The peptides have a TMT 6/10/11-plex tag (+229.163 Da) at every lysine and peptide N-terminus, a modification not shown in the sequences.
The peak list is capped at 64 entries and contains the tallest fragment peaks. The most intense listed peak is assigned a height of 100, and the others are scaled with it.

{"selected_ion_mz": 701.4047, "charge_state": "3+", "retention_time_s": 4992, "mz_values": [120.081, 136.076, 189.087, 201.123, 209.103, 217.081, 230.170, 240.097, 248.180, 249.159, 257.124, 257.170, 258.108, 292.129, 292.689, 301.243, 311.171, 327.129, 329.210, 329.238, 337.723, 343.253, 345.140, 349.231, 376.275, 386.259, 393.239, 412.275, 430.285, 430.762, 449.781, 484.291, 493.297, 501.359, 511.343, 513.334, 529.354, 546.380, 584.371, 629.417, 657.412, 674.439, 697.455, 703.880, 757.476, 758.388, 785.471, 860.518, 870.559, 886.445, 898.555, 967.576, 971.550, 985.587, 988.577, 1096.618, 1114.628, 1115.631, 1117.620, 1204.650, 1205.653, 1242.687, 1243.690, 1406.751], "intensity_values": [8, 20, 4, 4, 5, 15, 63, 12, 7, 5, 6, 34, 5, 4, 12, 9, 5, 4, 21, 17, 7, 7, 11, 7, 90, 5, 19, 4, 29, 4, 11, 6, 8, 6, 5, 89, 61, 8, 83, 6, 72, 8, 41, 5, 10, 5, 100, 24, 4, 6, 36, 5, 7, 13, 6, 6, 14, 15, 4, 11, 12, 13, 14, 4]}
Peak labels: 136.076 (imm. Y), 189.087 (int SE-CO), 201.123 (int TV), 209.103 (int AH), 217.081 (int SE), 230.170 (cleaved tag), 240.097 (int EQ-H2O), 257.124 (int QQ), 257.170 (y2(2+)), 258.108 (int EQ), 292.129 (int QY), 292.689 (y3(2+)), 301.243 (a1), 327.129 (int SEQ-H2O), 329.238 (b1), 345.140 (int SEQ), 349.231 (y4(2+)), 376.275 (y1), 412.275 (b2-H2O), 430.285 (b2), 430.762 (y5(2+)), 501.359 (a3), 511.343 (b3-H2O), 513.334 (y2), 529.354 (b3), 584.371 (y3), 629.417 (a4), 657.412 (b4), 697.455 (y4), 757.476 (a5), 785.471 (b5), 860.518 (y5), 870.559 (a6), 898.555 (b6), 967.576 (b7-H2O), 971.550 (y6-NH3), 985.587 (b7), 988.577 (y6), 1096.618 (b8-H2O), 1114.628 (b8), 1115.631 (b8 iso1), 1117.620 (y7), 1204.650 (y8), 1205.653 (y8 iso1), 1242.687 (b9), 1243.690 (b9 iso1)
Best candidate: VTVQQISEQYLAHK
ID confidence: 99%
Theoretical neutral mass: 2101.1937 Da
Error: -0.7 ppm
Protein match: NuA4 complex subunit EAF3 homolog (MRG15, Q9Y0I1)
Residues: 288-301
Order not shown by the fragments: none

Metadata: The sample material stems from Drosophila melanogaster. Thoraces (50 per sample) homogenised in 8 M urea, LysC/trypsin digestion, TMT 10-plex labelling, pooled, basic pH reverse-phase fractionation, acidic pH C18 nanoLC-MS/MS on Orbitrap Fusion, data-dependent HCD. Recorded for this sample: run type: fraction series; strain: w1118; material: thorax (skeletal muscle), male; mixed conditions: age 1 week and 8 weeks; fraction: 3. Digested with trypsin. Precursors were fragmented using HCD; instrument: Orbitrap Fusion.